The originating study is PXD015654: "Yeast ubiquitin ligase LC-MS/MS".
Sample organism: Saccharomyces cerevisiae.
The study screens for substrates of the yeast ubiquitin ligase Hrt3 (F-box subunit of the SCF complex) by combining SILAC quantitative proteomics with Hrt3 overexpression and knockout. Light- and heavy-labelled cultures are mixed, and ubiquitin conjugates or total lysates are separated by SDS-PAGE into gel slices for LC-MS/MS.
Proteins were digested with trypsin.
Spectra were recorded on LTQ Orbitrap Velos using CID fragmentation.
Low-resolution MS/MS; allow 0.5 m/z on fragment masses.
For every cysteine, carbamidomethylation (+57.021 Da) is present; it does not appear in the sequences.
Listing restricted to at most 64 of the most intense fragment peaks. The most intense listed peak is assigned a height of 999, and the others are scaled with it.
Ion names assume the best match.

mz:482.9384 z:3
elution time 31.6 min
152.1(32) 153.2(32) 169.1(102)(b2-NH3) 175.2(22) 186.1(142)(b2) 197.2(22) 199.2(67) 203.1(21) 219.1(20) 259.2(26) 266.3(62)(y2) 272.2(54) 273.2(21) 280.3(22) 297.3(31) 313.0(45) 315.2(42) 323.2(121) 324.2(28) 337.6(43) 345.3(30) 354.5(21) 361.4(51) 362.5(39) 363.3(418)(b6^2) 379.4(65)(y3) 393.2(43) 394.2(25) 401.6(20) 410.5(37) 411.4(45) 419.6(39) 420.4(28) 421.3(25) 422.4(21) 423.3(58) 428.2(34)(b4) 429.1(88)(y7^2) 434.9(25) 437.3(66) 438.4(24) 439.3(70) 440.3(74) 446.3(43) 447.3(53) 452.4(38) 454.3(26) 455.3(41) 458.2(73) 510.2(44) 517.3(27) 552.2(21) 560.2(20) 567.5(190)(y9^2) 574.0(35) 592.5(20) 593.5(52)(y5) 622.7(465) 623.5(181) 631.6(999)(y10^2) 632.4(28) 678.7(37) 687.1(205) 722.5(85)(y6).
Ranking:
#1 GQQNYK(+6.02)EDVLIK(+6.02), probability 99%
Modified residues: a heavy SILAC label on K6 and a heavy SILAC label on K12
Explained intensity: 45%
Backbone bonds with an ion: 8 of 11
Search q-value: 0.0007
Protein: Mitochondrial metal transporter 1 (MMT1, Q03218)
Residues: 491-502
Taxon: Saccharomyces cerevisiae
Neutral mass: 1445.793 Da
Residues the ladder does not order: G1-Q2, D8-V9, I11-K12